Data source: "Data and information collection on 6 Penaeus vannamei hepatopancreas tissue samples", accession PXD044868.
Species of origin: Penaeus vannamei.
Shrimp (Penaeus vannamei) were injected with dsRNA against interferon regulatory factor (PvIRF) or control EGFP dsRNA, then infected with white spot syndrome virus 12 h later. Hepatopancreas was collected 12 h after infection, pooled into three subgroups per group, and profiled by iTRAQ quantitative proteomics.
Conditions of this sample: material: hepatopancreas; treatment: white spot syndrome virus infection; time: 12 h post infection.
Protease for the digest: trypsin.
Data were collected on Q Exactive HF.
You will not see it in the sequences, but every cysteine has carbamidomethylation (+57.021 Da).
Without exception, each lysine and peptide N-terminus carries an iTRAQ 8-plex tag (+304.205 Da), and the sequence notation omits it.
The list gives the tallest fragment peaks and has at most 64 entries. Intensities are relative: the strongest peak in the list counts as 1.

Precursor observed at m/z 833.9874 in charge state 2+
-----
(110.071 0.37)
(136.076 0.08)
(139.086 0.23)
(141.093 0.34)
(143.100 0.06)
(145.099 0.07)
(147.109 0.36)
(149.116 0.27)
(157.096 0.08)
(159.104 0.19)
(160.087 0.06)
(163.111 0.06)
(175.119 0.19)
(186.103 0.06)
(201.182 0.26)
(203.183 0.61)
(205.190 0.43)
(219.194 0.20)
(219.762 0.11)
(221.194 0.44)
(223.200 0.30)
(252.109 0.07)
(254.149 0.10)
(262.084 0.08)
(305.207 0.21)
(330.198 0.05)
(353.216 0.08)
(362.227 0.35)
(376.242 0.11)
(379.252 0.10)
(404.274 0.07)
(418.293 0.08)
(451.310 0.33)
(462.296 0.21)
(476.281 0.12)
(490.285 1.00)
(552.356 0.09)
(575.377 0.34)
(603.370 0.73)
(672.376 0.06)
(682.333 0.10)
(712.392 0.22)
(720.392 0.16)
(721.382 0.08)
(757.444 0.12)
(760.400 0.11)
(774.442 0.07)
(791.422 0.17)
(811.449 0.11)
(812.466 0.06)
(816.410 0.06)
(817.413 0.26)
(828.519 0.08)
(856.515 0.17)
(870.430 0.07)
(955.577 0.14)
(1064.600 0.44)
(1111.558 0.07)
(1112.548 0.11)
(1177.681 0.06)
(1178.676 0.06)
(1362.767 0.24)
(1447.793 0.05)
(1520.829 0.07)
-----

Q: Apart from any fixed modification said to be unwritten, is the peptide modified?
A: Negative.

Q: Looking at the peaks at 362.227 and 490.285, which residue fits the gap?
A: Subtraction gives 128.058, which matches the residue mass of glutamine (Q) (128.059).

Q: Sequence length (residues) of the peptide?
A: Its length is 10 residues.

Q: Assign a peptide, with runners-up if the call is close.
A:
* GQLPGVVCTK | 99%

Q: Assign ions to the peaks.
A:
451.310,y1
552.356,y2
712.392,y3
811.449,y4
1064.600,y7
1177.681,y8
362.227,b1
490.285,b2
603.370,b3
757.444,b5
856.515,b6
955.577,b7
462.296,a2
575.377,a3
828.519,a6
254.149,int(PGV)
353.216,int(PGVV)
305.207,whole tag
1178.676,y8 M+1

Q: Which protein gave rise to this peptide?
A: Putative fibrillin-2-like (C7M84_002386, A0A3R7PW33), residues 180 to 189.

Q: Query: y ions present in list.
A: y1, y2, y3, y4, y7 and y8.

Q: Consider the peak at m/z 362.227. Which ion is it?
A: That peak, m/z 362.227, is b1: the first residue (G), charge 1+.

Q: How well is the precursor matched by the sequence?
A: Error in ppm: -5.7 (calculated m/z 833.9921).